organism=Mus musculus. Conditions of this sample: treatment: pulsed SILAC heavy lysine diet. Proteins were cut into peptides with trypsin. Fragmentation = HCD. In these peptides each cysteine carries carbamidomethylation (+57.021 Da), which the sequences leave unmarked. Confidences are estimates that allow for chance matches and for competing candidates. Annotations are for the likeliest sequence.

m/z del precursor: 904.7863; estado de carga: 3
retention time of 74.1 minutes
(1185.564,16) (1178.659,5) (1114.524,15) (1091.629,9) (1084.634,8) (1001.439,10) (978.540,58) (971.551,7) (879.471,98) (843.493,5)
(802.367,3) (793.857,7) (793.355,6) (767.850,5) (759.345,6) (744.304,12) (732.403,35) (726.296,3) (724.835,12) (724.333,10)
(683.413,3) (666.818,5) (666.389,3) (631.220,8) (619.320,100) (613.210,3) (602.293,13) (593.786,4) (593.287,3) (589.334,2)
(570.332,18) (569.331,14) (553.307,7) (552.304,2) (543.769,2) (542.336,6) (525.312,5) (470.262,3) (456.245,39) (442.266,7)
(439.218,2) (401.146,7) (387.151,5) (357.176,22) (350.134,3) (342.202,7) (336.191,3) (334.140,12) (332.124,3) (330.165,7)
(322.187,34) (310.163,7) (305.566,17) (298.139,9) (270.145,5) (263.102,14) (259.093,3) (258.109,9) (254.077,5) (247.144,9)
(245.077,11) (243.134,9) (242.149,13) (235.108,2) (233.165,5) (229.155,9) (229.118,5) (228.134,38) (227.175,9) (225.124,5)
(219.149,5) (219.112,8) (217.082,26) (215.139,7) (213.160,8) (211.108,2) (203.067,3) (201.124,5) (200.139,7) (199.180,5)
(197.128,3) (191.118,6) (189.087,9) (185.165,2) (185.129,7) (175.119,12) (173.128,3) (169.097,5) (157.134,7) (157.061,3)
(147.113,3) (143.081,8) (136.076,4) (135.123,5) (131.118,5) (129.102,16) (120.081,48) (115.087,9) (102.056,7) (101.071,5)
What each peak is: 175.119: y1; 322.187: y2; 619.320: y5; 310.163: y5^2+; 732.403: y6; 879.471: y7; 978.540: y8; 1091.629: y9; 1178.659: y10; 143.081: b2; 258.109: b3; 387.151: b4; 631.220: b6; 744.304: b7; 1001.439: b9; 1114.524: b10; 1185.564: b11; 593.287: b11^2+; 666.818: b12^2+; 724.333: b13^2+; 767.850: b14^2+; 602.293: y5-17; 613.210: b6-18; 726.296: b7-18; 802.367: b15-18^2+; 115.087: a2; 157.134: internal-IA-28; 169.097: internal-PA; 173.128: internal-SL-28; 185.129: internal-IA; 185.165: internal-LV-28; 191.118: internal-AF-28; 201.124: internal-SL; 203.067: internal-DS; 213.160: internal-LV; 215.139: internal-EL-28; 217.082: internal-DE-28; 219.112: internal-AF; 219.149: internal-VF-28; 225.124: internal-EL-18; 235.108: internal-FD-28; 243.134: internal-EL; 245.077: internal-DE; 247.144: internal-VF; 263.102: internal-FD; 298.139: internal-PAE; 332.124: internal-FDS-18; 334.140: internal-AFD; 350.134: internal-FDS; 442.266: internal-KEIA; 102.056: Imm-E; 120.081: Imm-F; 724.835: b13^2+ isotope
What it could be: {"AADEDELKEIAFDSSLVFIPAEFR": "99%"}
Molecular formula: C123H186N28O41; Error: +1.5 ppm; Explained intensity: 67%; Bond coverage: 18 of 23; Source protein: Collagen alpha-3(VI) chain (Col6a3, E9PWQ3); Protein positions: 585-608; Observed mass: 2711.337 Da; Order not fixed by the main ion series: D5-E6, K8-E9, P20-E22